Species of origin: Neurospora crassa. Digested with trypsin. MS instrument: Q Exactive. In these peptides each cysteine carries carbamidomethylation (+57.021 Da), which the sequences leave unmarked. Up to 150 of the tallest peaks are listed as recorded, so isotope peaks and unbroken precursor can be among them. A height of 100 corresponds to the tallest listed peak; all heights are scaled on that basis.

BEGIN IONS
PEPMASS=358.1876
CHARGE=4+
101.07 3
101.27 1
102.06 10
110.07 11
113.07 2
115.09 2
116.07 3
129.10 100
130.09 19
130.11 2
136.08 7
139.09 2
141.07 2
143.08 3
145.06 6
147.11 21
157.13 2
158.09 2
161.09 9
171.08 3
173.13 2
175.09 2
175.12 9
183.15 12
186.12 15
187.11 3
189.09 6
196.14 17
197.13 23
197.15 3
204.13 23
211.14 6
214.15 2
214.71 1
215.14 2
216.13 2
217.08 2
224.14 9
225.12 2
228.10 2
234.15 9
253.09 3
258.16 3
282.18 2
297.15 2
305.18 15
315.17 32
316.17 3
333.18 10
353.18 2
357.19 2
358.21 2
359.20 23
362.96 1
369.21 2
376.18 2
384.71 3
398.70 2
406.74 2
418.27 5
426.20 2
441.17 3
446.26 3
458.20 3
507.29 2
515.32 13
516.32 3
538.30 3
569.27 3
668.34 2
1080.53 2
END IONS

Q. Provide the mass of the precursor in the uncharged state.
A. 1428.721 Da; that is (m/z − 1.00728) times 4.

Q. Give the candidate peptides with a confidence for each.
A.
* STHDKVTSGALEGK (confidence 0.99)

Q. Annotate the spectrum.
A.
147.11,y1
204.13,y2
333.18,y3
446.26,y4
189.09,b2
441.17,b4
569.27,b5
668.34,b6
129.10,y1-H2O
130.09,y1-NH3
186.12,y2-H2O
187.11,y2-NH3
315.17,y3-H2O
158.09,y3-H2O++
171.08,b2-H2O
1080.53,b11-NH3
161.09,a2
102.06,immonium E
110.07,immonium H
130.11,y1-H2O 13C
316.17,y3-H2O 13C

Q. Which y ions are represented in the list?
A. y1, y2, y3 and y4.

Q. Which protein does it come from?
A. Mitochondrial outer membrane protein porin (B7H23.070, P07144), residues 47 to 60.

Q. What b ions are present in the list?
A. b2, b4, b5 and b6.

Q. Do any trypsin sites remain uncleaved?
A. After K5; 1 in total.